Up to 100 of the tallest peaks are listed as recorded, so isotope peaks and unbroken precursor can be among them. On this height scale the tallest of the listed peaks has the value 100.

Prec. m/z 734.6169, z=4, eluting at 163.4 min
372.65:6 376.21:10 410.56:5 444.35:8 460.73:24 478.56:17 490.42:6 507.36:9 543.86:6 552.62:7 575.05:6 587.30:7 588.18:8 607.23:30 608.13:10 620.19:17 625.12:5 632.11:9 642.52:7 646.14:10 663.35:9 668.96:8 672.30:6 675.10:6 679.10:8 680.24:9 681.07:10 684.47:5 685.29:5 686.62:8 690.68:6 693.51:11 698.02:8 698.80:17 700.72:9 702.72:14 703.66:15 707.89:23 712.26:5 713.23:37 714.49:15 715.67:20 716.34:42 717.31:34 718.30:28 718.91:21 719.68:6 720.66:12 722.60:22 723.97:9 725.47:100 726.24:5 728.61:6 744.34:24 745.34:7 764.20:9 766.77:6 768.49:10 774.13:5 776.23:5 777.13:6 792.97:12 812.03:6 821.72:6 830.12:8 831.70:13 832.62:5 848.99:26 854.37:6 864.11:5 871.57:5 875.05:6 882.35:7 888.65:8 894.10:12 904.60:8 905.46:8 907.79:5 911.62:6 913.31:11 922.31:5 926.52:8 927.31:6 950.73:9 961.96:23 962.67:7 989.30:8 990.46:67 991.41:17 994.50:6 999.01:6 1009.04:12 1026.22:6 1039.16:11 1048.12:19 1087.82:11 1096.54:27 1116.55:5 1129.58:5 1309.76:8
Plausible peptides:
1. [TMT6plex]-ITYHPDGPEGQAYEIDFTPPFRR (99%)
PTMs: a TMT 6/10/11-plex tag on the N-terminus | Theoretical neutral mass: 2934.4503 Da | Cleavages seen: 12 of 22 | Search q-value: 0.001 | Measured neutral mass: 2934.438 Da | Stretches of unproven order: I1-T2, G10-Q11, Y13-D16, F17-T18, P19-R23
Peaks accounted for: b2 (444.35), y7(2+) (460.73), b7(2+) (507.36), b3 (607.23), b3 13C (608.13), b9(2+) (620.19), y5 (672.30), b11(2+) (713.23), a4 (716.34), y11(2+) (720.66), y19-H2O(3+) (725.47), b4 (744.34), b4 13C (745.34), y14(2+) (848.99), y15(2+) (913.31), y16(2+) (961.96), y17(2+) (990.46), y18(2+) (1048.12), y19(2+) (1096.54)

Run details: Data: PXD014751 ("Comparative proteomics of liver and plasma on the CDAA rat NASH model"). The analysed material came from Rattus norvegicus. Conditions of this sample: strain: Han Wistar (RjHan:WI); time: 12 weeks on diet; diet: CDAA and CSAA animals mixed in one TMT plex. Protease for the digest: trypsin. The fragmentation method was CID, and the measurements were made on Orbitrap Fusion Lumos. Expect fragment mass errors of up to 0.5 m/z.